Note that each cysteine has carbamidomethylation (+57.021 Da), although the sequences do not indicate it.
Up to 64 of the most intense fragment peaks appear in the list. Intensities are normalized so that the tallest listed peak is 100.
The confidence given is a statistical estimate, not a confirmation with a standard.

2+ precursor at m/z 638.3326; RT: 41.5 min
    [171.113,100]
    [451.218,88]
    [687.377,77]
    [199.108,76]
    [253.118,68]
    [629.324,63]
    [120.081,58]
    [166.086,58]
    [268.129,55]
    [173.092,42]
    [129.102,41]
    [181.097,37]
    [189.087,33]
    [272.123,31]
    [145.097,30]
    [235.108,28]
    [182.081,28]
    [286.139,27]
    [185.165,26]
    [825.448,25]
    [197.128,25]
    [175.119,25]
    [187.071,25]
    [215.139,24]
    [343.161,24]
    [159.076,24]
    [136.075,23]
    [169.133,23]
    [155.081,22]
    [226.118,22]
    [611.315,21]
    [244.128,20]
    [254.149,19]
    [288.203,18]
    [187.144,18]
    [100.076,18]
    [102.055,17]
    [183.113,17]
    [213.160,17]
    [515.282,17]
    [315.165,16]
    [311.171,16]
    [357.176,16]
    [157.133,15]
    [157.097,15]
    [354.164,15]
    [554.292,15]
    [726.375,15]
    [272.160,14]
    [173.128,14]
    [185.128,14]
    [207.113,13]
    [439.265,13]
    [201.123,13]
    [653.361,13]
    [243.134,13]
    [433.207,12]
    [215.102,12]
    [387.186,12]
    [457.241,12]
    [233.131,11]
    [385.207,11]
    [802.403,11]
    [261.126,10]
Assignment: ATVDKNPVPTSF
Assignment confidence: 99%
Protein match: Photosystem I P700 chlorophyll a apoprotein A1 (psaA, Q31LJ0) | Residues: 14-25 | Measured neutral mass: 1274.651 Da | Cleavage: one end was not made by the enzyme | Order not fixed by the main ion series: A1-T2
Fragment annotation:
| m/z | ion |
|---|---|
| 120.081 | immonium F |
| 145.097 | a2 |
| 155.081 | b2-H2O |
| 166.086 | y1 |
| 173.092 | b2 |
| 235.108 | y2-H2O |
| 253.118 | y2 |
| 254.149 | b3-H2O |
| 268.129 | internal PTS-H2O |
| 272.160 | b3 |
| 286.139 | internal PTS |
| 311.171 | internal NPV |
| 315.165 | b6++ |
| 354.164 | y3 |
| 385.207 | internal VPTS |
| 387.186 | b4 |
| 433.207 | y4-H2O |
| 439.265 | internal KNPV |
| 451.218 | y4 |
| 457.241 | internal VDKN |
| 515.282 | b5 |
| 611.315 | b6-H2O |
| 629.324 | b6 |
| 726.375 | b7 |
| 825.448 | b8 |

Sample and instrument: The biological source of the sample is Synechococcus elongatus PCC 7942 = FACHB-805. The sample: strain: PCC 7942; material: isolated thylakoid membranes; genotype: wild type; medium: BG11; treatment: growth light (40 µmol photons m-2 s-1); time: 14 days. The enzyme used for digestion was trypsin. Instrument | Q Exactive.